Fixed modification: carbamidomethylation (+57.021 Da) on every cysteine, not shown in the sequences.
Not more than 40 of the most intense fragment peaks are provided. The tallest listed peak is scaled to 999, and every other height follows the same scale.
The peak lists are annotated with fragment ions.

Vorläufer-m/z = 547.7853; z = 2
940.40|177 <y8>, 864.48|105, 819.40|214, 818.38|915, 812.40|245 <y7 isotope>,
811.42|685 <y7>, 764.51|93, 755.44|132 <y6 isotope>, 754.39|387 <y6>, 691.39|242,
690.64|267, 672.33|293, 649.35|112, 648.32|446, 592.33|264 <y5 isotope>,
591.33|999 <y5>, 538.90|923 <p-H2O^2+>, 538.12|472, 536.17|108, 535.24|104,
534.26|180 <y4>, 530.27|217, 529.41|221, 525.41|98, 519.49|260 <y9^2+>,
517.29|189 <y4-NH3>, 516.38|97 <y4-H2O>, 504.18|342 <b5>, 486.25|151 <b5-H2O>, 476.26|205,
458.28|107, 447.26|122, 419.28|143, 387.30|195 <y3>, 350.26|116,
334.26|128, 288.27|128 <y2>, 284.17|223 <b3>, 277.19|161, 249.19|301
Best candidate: GPEGYGFVLR
Estimated confidence: high
Mods: none; Chemical formula: C51H75N13O14; Precursor mass error: +0.4 ppm; Cleavages seen: 8 of 9; Observed mass: 1093.556 Da

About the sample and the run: Origin (species): Magallana gigas. Conditions of this sample: material: gill mitochondria; extract: phosphoprotein-enriched mitochondrial proteins. The peptides come from proteins digested with trypsin. Fragmentation: CID. The fragment scans are low resolution (about ±0.5 m/z).